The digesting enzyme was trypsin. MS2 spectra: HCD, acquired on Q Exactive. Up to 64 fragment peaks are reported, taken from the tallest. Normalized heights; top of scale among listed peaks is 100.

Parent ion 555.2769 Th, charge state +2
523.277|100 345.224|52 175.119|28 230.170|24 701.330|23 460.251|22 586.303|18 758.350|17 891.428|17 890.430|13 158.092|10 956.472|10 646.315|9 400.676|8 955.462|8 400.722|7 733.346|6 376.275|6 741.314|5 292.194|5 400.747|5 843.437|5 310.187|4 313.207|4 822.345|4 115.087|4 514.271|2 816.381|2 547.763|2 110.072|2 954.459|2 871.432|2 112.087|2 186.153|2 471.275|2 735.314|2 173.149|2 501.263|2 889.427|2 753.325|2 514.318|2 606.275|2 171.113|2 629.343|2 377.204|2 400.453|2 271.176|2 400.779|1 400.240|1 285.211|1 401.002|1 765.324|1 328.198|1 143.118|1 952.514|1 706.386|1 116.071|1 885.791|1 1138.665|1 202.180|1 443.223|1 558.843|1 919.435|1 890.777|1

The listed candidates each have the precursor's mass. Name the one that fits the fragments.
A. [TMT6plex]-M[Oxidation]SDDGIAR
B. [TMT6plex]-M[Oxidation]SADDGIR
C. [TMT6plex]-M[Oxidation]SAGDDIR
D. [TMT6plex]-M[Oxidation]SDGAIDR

[TMT6plex]-M[Oxidation]SADDGIR, choice B. Matching b and y ions: 4 for A, 8 for B, 5 for C and 4 for D.

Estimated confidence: 0.99
What each peak is: 523.277 is prec-CH4SO(2+) | 345.224 is y3 | 175.119 is y1 | 230.170 is whole tag | 701.330 is b5-CH4SO | 460.251 is y4 | 586.303 is b4-CH4SO | 758.350 is b6-CH4SO | 158.092 is y1-NH3 | 646.315 is y6 | 733.346 is y7 | 822.345 is b6 | 871.432 is b7-CH4SO | 112.087 is Imm-R-NH3 | 471.275 is b3-CH4SO | 377.204 is b1 | 271.176 is y2-NH3 | 400.240 is b2-CH4SO | 765.324 is b5 | 328.198 is y3-NH3 | 443.223 is y4-NH3